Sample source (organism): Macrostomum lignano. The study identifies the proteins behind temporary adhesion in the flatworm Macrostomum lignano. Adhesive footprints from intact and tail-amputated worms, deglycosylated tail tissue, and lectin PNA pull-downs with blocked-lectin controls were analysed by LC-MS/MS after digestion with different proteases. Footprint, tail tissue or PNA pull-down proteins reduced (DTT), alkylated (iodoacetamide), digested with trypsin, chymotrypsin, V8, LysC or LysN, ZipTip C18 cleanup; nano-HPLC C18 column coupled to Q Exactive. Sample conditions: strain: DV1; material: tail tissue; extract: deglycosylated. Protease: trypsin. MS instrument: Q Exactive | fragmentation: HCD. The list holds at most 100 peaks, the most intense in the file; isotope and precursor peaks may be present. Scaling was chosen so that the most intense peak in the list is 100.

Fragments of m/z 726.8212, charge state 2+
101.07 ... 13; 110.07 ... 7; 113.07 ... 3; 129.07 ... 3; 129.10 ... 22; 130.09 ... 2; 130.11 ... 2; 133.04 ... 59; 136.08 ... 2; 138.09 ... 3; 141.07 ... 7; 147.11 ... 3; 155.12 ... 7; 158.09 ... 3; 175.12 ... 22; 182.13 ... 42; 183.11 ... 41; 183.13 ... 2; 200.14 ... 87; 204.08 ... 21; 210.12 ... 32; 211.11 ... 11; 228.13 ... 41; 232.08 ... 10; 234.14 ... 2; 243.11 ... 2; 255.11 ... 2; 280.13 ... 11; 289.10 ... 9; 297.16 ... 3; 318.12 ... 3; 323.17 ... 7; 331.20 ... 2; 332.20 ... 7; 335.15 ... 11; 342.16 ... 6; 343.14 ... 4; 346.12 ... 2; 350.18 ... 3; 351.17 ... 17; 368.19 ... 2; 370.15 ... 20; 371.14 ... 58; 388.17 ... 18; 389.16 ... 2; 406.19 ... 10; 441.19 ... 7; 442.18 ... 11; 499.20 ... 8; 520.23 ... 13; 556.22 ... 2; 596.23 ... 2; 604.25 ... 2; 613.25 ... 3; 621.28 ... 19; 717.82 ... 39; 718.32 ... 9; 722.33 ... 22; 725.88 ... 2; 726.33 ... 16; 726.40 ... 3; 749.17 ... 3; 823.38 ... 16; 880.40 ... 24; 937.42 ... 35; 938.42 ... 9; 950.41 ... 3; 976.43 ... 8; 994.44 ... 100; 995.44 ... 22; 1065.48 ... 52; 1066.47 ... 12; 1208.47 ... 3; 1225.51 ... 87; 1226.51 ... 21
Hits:
1) QVC[Carbamidomethyl]AGGGTTTNAC[Carbamidomethyl]R | secure, 99%
Chemical formula: C54H93N21O22S2
Calculated monoisotopic mass: 1451.6245 Da
Explained intensity: 80%
Species: Macrostomum lignano
Neutral mass: 1451.628 Da
Stretches of unproven order: Q1-V2
Marked peaks:
175.12 y(1)
335.15 y(2)
406.19 y(3)
520.23 y(4)
621.28 y(5)
722.33 y(6)
823.38 y(7)
880.40 y(8)
937.42 y(9)
994.44 y(10)
1065.48 y(11)
1225.51 y(12)
613.25 y(12)^2
228.13 b(2)
388.17 b(3)
158.09 y(1)-NH3
318.12 y(2)-NH3
389.16 y(3)-NH3
604.25 y(5)-NH3
976.43 y(10)-H2O
1208.47 y(12)-NH3
210.12 b(2)-H2O
211.11 b(2)-NH3
370.15 b(3)-H2O
371.14 b(3)-NH3
441.19 b(4)-H2O
442.18 b(4)-NH3
499.20 b(5)-NH3
556.22 b(6)-NH3
101.07 a(1)
200.14 a(2)
717.82 p-H2O^2
129.07 int(AG)
204.08 int(C[Carbamidomethyl]A-CO)
232.08 int(C[Carbamidomethyl]A)
243.11 int(AGGG)
289.10 int(C[Carbamidomethyl]AG)
346.12 int(NAC[Carbamidomethyl])
133.04 imm(C(cam))
718.32 p-H2O^2 isotope
938.42 y(9) isotope
995.44 y(10) isotope
1066.47 y(11) isotope
1226.51 y(12) isotope